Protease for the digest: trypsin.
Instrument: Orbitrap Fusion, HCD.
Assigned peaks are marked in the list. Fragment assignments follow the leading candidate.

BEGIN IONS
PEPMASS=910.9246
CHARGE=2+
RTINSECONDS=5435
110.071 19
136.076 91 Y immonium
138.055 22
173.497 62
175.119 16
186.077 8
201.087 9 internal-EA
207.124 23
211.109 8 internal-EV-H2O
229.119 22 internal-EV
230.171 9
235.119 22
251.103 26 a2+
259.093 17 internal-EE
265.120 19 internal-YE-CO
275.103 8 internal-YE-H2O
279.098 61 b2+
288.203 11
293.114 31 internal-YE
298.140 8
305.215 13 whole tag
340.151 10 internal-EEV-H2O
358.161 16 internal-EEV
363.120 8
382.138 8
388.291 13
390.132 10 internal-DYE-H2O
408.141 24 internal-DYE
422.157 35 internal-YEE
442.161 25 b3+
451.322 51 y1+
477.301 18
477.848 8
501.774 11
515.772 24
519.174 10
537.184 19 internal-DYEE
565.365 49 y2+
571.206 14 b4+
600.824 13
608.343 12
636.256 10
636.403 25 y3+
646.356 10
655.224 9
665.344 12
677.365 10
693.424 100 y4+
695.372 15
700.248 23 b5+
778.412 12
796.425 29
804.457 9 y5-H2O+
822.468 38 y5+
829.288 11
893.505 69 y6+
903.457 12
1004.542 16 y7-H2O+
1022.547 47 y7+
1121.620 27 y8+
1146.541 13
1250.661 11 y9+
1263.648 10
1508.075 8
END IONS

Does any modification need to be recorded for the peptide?
Yes, the following: a TMTpro tag on K13.

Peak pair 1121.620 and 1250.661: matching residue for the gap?
It works out to 129.041, which fits glutamate (E) (residue mass 129.043).

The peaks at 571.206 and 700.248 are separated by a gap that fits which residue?
Difference 129.042, in line with glutamate (E) (residue mass 129.043).

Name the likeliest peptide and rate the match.
YDYEEVEAEGANK[TMTpro]
Certainty: near certain, 99%

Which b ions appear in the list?
b2, b3, b4 and b5.